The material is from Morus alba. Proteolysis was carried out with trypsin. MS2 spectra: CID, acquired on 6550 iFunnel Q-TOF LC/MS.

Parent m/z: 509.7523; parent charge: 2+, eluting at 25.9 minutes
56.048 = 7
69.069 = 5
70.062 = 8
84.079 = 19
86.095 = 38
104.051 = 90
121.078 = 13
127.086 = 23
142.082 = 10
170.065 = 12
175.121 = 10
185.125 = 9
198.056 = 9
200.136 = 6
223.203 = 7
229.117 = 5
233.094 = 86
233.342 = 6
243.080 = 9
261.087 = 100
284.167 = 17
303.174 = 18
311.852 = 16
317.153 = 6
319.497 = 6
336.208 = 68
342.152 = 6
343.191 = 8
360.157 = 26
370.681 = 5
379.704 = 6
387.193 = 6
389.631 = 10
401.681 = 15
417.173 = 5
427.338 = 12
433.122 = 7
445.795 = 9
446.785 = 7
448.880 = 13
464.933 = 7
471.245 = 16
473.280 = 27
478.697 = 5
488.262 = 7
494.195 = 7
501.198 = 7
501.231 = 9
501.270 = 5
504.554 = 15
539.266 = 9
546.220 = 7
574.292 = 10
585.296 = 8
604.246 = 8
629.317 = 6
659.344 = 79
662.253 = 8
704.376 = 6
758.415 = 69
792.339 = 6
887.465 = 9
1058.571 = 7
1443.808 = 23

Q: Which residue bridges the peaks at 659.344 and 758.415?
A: The separation is 99.071, consistent with valine (V) at residue mass 99.068.

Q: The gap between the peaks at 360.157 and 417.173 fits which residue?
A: The gap amounts to 57.016; the matching residue is glycine (G) at residue mass 57.021.

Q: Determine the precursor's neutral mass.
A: 1017.490 Da, from (m/z − 1.00728) × 2.

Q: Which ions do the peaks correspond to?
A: {"y(1) +R": 175.12, "y(2) +Q": 303.17, "y(4) +GI": 473.28, "y(6) +GE": 659.34, "y(7) +V": 758.42, "y(7)++": 379.70, "y(8) +E": 887.47, "b(2) +ME": 261.09, "b(3) +V": 360.16, "b(4) +G": 417.17, "b(5) +E": 546.22, "y(5)-NH3": 585.30, "b(2)-H2O": 243.08, "b(3)-H2O": 342.15, "a(2)": 233.09, "precursor-NH3++": 501.23, "internal EV": 229.12, "Imm-L/I": 86.10, "Imm-M": 104.05}

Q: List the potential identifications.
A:
  MEVGEGIQR (prob. 99%)

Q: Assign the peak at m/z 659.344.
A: m/z: 659.344 | Ion: y(6) | Description: the last 6 residues (GEGIQR), charge 1+